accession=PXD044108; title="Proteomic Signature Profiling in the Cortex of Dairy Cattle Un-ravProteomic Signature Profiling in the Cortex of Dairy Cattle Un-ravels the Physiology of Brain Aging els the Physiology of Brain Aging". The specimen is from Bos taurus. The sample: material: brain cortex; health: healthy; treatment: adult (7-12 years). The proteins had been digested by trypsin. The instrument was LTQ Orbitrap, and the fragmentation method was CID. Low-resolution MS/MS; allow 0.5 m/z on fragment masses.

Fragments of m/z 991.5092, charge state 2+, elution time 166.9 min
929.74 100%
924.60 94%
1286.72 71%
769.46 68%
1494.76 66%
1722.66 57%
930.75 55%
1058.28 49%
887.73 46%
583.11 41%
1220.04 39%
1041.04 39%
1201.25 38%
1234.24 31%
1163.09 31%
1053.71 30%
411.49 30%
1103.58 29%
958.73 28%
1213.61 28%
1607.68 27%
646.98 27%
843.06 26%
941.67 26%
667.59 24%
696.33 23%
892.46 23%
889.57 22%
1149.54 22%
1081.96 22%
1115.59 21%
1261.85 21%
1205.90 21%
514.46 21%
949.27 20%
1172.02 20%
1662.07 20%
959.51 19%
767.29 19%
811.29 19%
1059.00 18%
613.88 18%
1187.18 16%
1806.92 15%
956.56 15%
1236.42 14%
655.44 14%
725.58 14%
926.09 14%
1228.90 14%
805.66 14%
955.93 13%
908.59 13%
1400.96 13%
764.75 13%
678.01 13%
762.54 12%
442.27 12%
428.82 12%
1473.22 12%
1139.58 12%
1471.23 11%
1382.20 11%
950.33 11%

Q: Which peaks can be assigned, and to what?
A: [(411.49, "b(4)"), (583.11, "b(6)"), (655.44, "y(6)-NH3"), (696.33, "b(7)"), (769.46, "y(7)"), (811.29, "b(8)"), (843.06, "y(15)++"), (892.46, "y(16)++"), (924.60, "b(9)"), (929.74, "y(8)"), (930.75, "y(8) 13C"), (1053.71, "b(10)"), (1058.28, "y(9)"), (1213.61, "b(11)"), (1286.72, "y(11)"), (1494.76, "b(14)"), (1607.68, "b(15)"), (1722.66, "b(16)")]

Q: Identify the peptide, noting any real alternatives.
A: [-17.0265]-QSVIGDIDIEC[+57.0215]PALLDLK
Confidence: 99%

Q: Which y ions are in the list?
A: y7, y8, y9, y11, y15 and y16.

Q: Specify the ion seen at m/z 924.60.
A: The peak at m/z 924.60 is the ion b(9), which here means the first 9 residues (QSVIGDIDI), charge 1+.